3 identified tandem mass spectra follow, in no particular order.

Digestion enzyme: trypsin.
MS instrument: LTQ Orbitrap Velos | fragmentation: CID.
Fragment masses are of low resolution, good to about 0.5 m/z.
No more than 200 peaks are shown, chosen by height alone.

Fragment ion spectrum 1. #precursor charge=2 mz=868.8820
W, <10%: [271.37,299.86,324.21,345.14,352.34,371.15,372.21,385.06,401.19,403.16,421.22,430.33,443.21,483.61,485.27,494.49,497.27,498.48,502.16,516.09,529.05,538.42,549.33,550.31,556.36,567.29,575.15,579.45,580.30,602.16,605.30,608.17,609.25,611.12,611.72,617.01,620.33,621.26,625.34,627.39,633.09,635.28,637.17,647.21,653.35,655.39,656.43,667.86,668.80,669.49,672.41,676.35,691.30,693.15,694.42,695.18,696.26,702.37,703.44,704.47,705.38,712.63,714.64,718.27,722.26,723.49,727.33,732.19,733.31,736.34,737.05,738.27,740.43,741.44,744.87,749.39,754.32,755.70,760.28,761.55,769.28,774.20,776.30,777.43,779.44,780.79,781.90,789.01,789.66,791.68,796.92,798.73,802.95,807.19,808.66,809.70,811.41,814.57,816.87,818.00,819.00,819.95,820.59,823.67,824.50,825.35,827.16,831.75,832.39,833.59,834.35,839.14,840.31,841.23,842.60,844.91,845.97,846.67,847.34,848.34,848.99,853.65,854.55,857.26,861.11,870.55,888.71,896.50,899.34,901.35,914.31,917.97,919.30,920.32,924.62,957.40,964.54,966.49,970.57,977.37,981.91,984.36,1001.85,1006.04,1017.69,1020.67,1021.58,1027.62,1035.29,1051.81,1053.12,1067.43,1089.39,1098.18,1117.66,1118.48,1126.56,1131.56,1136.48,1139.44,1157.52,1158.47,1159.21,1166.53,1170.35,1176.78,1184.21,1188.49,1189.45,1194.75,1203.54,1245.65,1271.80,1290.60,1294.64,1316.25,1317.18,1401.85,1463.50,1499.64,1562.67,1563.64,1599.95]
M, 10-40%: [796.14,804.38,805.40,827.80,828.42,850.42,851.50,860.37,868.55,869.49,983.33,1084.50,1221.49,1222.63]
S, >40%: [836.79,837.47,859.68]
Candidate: TGDEIHTSM[Oxidation]EAGAM[Oxidation]VR (0.99)
Molecular formula: C68H113N21O28S2
Calculated mass: 1735.7505 Da
Bonds covered: 9 of 15
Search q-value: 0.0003
Residues the ladder does not order: T1-I5, G12-A13, M14-V15
Annotated peaks:
859.68,p-H2O²⁺
983.33,y(9)
1084.50,y(10)
1221.49,y(11)
1222.63,y(11) iso1
723.49,y(13)-H2O²⁺ or b(14)-H2O²⁺
754.32,b(7)
653.35,b(6)
516.09,b(5)
620.33,y(6)
736.34,b(7)-H2O
549.33,y(5)
1203.54,y(11)-H2O
1188.49,b(11)
1562.67,b(15)
635.28,b(6)-H2O
896.50,y(8)
749.39,y(7)
841.23,b(8)
421.22,y(3)
1067.43,y(10)-NH3
625.34,a(6)
385.06,b(4)-H2O
984.36,y(9) iso1
621.26,y(6) iso1
1189.45,b(11) iso1
1563.64,b(15) iso1

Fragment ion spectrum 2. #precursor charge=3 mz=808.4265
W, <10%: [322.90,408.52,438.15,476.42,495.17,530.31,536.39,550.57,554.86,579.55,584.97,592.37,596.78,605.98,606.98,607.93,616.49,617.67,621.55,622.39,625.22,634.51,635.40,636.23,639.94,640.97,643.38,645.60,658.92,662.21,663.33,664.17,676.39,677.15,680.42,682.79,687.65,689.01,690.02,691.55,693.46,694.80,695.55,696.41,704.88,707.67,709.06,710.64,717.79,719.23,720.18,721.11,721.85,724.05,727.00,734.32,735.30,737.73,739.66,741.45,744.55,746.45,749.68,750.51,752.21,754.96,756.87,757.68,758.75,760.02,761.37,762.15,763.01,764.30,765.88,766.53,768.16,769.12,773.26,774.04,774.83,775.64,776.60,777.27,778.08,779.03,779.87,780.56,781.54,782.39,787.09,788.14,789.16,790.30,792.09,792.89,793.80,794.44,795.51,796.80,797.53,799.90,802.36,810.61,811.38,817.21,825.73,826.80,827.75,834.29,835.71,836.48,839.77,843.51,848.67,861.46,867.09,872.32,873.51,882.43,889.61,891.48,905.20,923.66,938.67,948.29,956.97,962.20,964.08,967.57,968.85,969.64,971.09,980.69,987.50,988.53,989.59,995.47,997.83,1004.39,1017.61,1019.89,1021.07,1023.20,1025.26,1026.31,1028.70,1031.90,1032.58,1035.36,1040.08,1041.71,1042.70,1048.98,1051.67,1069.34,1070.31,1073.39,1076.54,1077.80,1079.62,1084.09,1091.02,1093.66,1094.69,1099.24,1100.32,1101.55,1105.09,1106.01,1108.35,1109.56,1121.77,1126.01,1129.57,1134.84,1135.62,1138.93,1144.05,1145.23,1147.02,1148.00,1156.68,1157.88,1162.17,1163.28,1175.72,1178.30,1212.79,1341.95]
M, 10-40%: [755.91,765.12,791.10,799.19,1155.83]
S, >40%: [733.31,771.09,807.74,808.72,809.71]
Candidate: ILAEVAPTSESISVGVVDAETAHK (0.90)
Molecular formula: C105H175N27O38
Calculated mass: 2422.2591 Da
Bonds covered: 3 of 23
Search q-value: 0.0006
Residues the ladder does not order: A3-S11, I12-K24
Annotated peaks:
733.31,y(22)³⁺
1155.83,y(23)²⁺
765.12,y(23)-H2O³⁺ or y(23)-NH3³⁺
1099.24,y(22)²⁺
1147.02,y(23)-H2O²⁺ or y(23)-NH3²⁺
663.33,y(13)²⁺

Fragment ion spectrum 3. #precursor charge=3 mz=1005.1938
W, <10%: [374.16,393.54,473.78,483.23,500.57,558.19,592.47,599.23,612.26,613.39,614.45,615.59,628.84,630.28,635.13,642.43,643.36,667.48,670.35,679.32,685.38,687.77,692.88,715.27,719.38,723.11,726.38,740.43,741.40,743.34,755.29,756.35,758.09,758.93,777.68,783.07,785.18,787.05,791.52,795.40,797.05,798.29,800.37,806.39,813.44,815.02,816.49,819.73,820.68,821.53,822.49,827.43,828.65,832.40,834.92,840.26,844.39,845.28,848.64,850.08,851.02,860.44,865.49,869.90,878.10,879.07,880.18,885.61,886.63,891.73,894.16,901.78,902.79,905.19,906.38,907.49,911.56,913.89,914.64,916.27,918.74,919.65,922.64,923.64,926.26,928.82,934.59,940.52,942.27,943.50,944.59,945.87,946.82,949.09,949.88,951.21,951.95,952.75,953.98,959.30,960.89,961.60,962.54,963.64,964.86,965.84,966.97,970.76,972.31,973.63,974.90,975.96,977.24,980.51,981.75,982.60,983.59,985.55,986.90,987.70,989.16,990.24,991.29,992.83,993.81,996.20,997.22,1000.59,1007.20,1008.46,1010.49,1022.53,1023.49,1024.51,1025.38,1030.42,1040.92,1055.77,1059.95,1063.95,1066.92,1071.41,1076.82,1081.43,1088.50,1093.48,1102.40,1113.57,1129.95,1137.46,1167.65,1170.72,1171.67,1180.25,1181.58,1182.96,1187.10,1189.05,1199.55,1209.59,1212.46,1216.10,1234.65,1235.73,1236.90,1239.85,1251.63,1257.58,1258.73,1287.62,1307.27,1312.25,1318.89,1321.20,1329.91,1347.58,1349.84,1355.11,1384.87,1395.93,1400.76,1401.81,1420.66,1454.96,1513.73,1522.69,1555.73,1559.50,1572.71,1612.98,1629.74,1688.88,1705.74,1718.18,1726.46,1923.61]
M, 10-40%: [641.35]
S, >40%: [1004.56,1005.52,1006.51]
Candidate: KTDPDIAAM[Oxidation]IGTSAALAISGIPFDGPIGAAR (0.99)
Molecular formula: C132H217N35O43S
Calculated mass: 3012.5590 Da
Bonds covered: 12 of 30
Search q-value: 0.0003
Residues the ladder does not order: K1-I6, A7-L16, P22-F23, P26-I27, G28-A29, A30-R31
Annotated peaks:
641.35,y(7)
642.43,y(7) iso1
879.07,b(18)²⁺
1170.72,y(12)
982.60,y(10)-H2O
951.21,b(20)²⁺
922.64,b(19)²⁺
1216.10,b(25)²⁺
1113.57,y(11)
1171.67,y(12) iso1
822.49,b(17)²⁺
1187.10,b(24)²⁺
1000.59,y(10)
1384.87,b(29)²⁺
756.35,y(8)
670.35,b(6)
1257.58,y(13)
374.16,y(4)
1572.71,b(16)